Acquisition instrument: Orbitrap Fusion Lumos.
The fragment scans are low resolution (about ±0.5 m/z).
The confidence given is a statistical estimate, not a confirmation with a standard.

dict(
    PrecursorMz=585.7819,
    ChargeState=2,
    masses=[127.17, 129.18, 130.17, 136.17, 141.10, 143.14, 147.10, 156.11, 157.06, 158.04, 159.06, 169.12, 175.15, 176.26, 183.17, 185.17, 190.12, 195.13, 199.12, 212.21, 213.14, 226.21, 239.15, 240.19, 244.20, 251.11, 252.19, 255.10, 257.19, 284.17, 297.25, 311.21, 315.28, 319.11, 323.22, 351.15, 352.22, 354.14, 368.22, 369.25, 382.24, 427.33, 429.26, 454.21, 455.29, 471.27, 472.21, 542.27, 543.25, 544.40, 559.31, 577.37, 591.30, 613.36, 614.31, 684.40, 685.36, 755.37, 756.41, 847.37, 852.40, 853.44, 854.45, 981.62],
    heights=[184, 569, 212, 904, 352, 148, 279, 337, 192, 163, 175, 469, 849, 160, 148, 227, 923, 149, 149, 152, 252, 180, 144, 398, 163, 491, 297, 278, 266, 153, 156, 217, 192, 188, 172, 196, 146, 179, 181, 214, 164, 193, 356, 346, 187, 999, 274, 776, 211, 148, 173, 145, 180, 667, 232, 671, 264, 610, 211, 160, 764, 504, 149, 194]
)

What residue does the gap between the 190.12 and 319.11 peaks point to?
With a residue mass of 129.04, glutamate (E) matches the gap of 128.99.

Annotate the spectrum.
175.15 [y1+ +R]; 471.27 [y4+ +PAQ]; 542.27 [y5+ +A]; 613.36 [y6+ +A]; 684.40 [y7+ +A]; 755.37 [y8+ +A]; 852.40 [y9+ +P]; 981.62 [y10+ +E]; 190.12 [b1+ +[+42.0106]-M[+15.9949]]; 319.11 [b2+ +E]; 454.21 [y4-NH3+]; 472.21 [y4+ 13C]; 543.25 [y5+ 13C]; 614.31 [y6+ 13C]; 685.36 [y7+ 13C]; 756.41 [y8+ 13C]; 853.44 [y9+ 13C]

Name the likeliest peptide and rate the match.
1) [+42.0106]-M[+15.9949]EPAAAAPAQR (firm, 99%)

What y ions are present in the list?
y1, y4, y5, y6, y7, y8, y9 and y10.